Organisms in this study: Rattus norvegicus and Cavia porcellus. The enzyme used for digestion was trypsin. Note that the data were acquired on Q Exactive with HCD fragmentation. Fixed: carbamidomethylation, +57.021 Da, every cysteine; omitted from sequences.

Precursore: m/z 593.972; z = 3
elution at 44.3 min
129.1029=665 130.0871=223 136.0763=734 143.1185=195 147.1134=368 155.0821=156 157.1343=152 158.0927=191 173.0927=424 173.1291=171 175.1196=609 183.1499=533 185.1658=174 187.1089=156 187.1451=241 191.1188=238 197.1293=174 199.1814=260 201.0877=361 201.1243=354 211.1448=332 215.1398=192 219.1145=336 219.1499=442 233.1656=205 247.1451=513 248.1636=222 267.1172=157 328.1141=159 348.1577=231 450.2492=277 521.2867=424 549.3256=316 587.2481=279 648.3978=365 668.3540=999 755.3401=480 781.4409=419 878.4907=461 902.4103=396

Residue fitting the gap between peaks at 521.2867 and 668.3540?
The match is phenylalanine (F): gap 147.0673, residue mass 147.0684.

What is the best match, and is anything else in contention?
  KPDDMPAFPLFAAFGR (0.99)

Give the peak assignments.
175.1196 y1+, 450.2492 y4+, 521.2867 y5+, 668.3540 y6+, 781.4409 y7+, 878.4907 y8+, 587.2481 b5+, 755.3401 b7+, 902.4103 b8+, 158.0927 y1-NH3+, 328.1141 int PDD

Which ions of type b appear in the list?
b5, b7 and b8.

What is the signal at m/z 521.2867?
That peak, m/z 521.2867, is y5+: the last 5 residues (AAFGR), charge 1+.

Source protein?
Choline transporter-like protein 2 (SLC44A2, Q810F1, Cavia porcellus), residues 480 to 495.